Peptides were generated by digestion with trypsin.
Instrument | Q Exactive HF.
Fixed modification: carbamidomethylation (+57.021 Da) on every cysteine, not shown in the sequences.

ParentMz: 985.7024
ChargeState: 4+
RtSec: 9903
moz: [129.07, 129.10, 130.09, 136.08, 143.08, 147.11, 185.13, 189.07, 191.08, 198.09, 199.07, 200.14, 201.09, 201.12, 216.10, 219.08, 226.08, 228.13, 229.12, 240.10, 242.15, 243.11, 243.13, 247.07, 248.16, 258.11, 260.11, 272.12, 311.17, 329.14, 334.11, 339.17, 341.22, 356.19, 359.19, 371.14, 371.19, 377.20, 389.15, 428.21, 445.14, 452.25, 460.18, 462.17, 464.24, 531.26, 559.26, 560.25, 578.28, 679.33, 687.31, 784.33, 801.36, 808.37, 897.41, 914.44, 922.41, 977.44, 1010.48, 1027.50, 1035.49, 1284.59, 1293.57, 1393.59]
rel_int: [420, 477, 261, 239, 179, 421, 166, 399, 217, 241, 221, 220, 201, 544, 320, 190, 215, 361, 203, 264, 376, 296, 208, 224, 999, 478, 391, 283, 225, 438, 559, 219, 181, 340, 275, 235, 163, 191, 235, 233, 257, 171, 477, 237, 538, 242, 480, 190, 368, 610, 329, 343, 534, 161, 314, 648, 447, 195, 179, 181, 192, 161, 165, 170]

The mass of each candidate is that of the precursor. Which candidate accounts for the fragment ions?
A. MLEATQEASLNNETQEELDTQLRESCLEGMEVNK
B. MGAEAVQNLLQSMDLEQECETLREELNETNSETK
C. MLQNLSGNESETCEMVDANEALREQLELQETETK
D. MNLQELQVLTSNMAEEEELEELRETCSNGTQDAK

Answer: B (MGAEAVQNLLQSMDLEQECETLREELNETNSETK).

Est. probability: 0.99
Fragment ions:
m/z 147.11: y1
m/z 248.16: y2
m/z 377.20: y3
m/z 464.24: y4
m/z 578.28: y5
m/z 679.33: y6
m/z 808.37: y7
m/z 922.41: y8
m/z 1035.49: y9
m/z 1293.57: y11
m/z 189.07: b2
m/z 260.11: b3
m/z 389.15: b4
m/z 460.18: b5
m/z 559.26: b6
m/z 687.31: b7
m/z 801.36: b8
m/z 914.44: b9
m/z 129.10: y1-H2O
m/z 130.09: y1-NH3
m/z 359.19: y3-H2O
m/z 371.14: b4-H2O
m/z 784.33: b8-NH3
m/z 897.41: b9-NH3
m/z 1010.48: b10-NH3
m/z 531.26: a6
m/z 129.07: internal GA
m/z 191.08: internal SM-CO
m/z 198.09: internal QS-H2O
m/z 200.14: internal VQ-CO
m/z 201.09: internal AE
m/z 201.12: internal DL-CO
m/z 216.10: internal QS
m/z 219.08: internal SM
m/z 228.13: internal VQ
m/z 229.12: internal DL
m/z 240.10: internal EQ-H2O
m/z 242.15: internal LQ
m/z 243.11: internal QN
m/z 243.13: internal LE
m/z 247.07: internal MD
m/z 258.11: internal EQ
m/z 272.12: internal AEA
m/z 329.14: internal GAEA
m/z 334.11: internal SMD
m/z 341.22: internal NLL
m/z 356.19: internal QNL
m/z 428.21: internal EAVQ
m/z 462.17: internal QSMD